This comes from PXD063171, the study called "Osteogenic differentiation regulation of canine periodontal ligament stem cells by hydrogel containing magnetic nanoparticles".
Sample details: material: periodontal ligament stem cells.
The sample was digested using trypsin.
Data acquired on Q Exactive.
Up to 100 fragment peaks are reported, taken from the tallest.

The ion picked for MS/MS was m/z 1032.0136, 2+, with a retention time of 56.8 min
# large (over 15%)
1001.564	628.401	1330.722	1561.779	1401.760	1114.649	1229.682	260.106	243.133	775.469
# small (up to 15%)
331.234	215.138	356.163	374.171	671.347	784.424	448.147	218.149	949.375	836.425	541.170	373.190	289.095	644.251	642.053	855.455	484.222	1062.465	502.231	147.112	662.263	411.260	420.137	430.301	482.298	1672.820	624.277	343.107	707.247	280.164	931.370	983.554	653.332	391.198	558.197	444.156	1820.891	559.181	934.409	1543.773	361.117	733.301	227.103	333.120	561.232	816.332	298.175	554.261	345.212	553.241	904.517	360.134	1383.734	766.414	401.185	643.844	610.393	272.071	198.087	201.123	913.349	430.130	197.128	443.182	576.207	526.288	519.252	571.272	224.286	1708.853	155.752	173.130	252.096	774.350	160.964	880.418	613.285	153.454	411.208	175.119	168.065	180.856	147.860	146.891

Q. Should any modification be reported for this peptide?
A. Yes. On the peptide: carbamidomethylation on C5.

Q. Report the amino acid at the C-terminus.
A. K, that is, lysine.

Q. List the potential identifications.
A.
1) ELMQC[Carbamidomethyl]ATDLPEFPTVLAK	secure

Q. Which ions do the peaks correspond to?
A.
147.112: y1
201.123: y2-NH3
215.138: a2
218.149: y2
227.103: internal-PE
243.133: b2
260.106: internal-MQ
280.164: internal-PTV-H2O
289.095: internal-QC[Carbamidomethyl]
298.175: internal-PTV
331.234: y3
333.120: internal-C[Carbamidomethyl]AT
356.163: b3-H2O
360.134: internal-QC[Carbamidomethyl]A
373.190: internal-LMQ
374.171: b3
411.260: internal-PTVL
420.137: internal-MQC[Carbamidomethyl]
430.301: y4
448.147: internal-C[Carbamidomethyl]ATD
482.298: internal-PTVLA
484.222: b4-H2O
502.231: b4
610.393: y6-H2O
628.401: y6
644.251: b5-H2O
662.263: b5
733.301: b6
775.469: y7
816.332: b7-H2O
836.425: y15-H2O 2+
904.517: y8
931.370: b8-H2O
949.375: b8
983.554: y9-H2O
1001.564: y9
1062.465: b9
1114.649: y10
1229.682: y11
1330.722: y12
1401.760: y13
1543.773: y14-H2O
1561.779: y14
1672.820: y15-NH3
1820.891: y16

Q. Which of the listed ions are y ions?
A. y1, y2, y3, y4, y6, y7, y8, y9, y10, y11, y12, y13, y14 and y16.